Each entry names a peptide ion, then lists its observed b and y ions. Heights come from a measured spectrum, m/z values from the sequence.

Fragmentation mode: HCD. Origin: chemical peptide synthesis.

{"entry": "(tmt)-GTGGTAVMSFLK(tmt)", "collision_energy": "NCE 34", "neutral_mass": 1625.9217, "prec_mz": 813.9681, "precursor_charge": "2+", "mz": [287.192, 376.276, 388.239, 445.261, 489.360, 502.282, 603.330, 636.428, 674.367, 723.460, 773.435, 854.501, 904.476, 953.569, 991.508, 1024.606, 1138.576, 1182.675, 1239.697, 1251.661, 1340.745], "I": [13, 100, 19, 12, 44, 21, 28, 24, 50, 36, 70, 53, 42, 21, 26, 18, 21, 9, 16, 28, 9], "assignment": ["b1", "y1", "b2", "b3", "y2", "b4", "b5", "y3", "b6", "y4", "b7", "y5", "b8", "y6", "b9", "y7", "b10", "y9", "y10", "b11", "y11"]}

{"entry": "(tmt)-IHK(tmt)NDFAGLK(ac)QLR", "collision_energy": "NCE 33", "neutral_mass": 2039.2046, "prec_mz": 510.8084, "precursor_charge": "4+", "mz": [175.119, 240.660, 279.862, 288.203, 293.687, 317.876, 343.254, 350.229, 356.219, 378.740, 405.241, 414.259, 416.262, 419.289, 428.920, 447.927, 476.311, 480.313, 533.824, 586.367, 607.358, 642.877, 671.388, 699.451, 727.930, 756.473, 827.510, 974.578], "I": [6, 4, 2, 5, 5, 8, 4, 4, 100, 3, 14, 3, 17, 6, 9, 8, 3, 1, 48, 31, 16, 11, 27, 7, 4, 30, 12, 1], "assignment": ["y1", "b2++", "b3+++", "y2", "y4++", "b4+++", "b1", "y5++", "b5+++", "y6++", "b6+++", "y7++", "y3", "b3++", "b7+++", "b8+++", "b4++", "b2", "b5++", "y4", "b6++", "b7++", "b8++", "y5", "b9++", "y6", "y7", "y8"]}

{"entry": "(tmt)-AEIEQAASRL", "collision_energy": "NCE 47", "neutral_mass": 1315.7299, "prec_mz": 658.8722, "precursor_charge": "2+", "mz": [132.102, 288.203, 301.207, 375.235, 430.250, 446.272, 517.309, 543.334, 593.325, 645.368, 672.377, 774.410, 800.435, 871.472, 887.495, 942.509, 1016.537], "I": [3, 6, 37, 6, 100, 6, 6, 62, 3, 16, 67, 17, 32, 11, 8, 3, 4], "assignment": ["y1", "y2", "b1", "y3", "b2", "y4", "y5", "b3", "b9++", "y6", "b4", "y7", "b5", "b6", "y8", "b7", "y9"]}

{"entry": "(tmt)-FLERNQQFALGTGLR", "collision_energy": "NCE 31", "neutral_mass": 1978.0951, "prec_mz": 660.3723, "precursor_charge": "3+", "mz": [175.119, 288.203, 345.224, 377.239, 388.237, 417.745, 445.258, 446.272, 490.323, 503.294, 509.288, 573.317, 616.378, 619.365, 646.851, 680.876, 682.370, 687.415, 738.912, 745.397, 767.422, 775.466, 801.939, 817.946, 834.483, 846.457, 889.509, 902.999, 962.542, 1090.600, 1145.626, 1204.643, 1363.732], "I": [86, 2, 7, 20, 27, 2, 26, 7, 18, 42, 20, 33, 41, 39, 32, 39, 61, 60, 43, 12, 39, 3, 35, 32, 56, 100, 20, 58, 24, 12, 2, 13, 2], "assignment": ["y1", "y2", "y3", "b1", "b4++", "y8++", "b5++", "y4", "b2", "y5", "b6++", "b7++", "y6", "b3", "b8++", "y12++", "b9++", "y7", "b10++", "y13++", "b11++", "b4", "y14++", "b12++", "y8", "b13++", "b5", "b14++", "y9", "y10", "b7", "y11", "b9"]}